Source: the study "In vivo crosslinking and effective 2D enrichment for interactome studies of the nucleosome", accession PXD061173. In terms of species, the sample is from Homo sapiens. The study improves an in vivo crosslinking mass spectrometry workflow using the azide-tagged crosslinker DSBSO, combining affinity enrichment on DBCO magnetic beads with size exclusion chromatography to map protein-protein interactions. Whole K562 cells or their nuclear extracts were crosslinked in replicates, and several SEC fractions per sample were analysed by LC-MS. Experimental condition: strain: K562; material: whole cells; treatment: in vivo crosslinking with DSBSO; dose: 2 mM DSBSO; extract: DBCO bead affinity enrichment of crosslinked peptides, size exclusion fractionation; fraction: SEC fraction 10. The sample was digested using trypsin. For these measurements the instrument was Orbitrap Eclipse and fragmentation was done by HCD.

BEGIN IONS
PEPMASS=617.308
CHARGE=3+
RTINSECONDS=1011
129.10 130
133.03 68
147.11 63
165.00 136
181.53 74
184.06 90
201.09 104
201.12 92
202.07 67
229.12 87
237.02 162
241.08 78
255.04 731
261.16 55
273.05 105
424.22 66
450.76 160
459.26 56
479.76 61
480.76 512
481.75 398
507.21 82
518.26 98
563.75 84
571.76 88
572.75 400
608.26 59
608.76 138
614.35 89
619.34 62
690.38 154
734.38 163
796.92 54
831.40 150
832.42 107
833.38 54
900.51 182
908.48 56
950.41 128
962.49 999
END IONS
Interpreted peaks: 129.10 [y1-H2O+] | 147.11 [y1+] | 241.08 [b2-H2O+] | 450.76 [y8++] | 571.76 [b11-H2O++] | 619.34 [y5+] | 690.38 [y6+] | 900.51 [y8+] | 950.41 [b9+]
Candidates:
* (ac)-SESSSKSSQPLASKQEK (prob. 0.90)
PTMs: acetylation on the N-terminus | Elemental formula: C75H128N22O32 | Theoretical neutral mass: 1848.9065 Da | Matched intensity: 16% | Bond coverage: 4 of 16 | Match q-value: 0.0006 | Species: Homo sapiens | Order not fixed by the main ion series: S1-Q9, P10-L11, S13-E16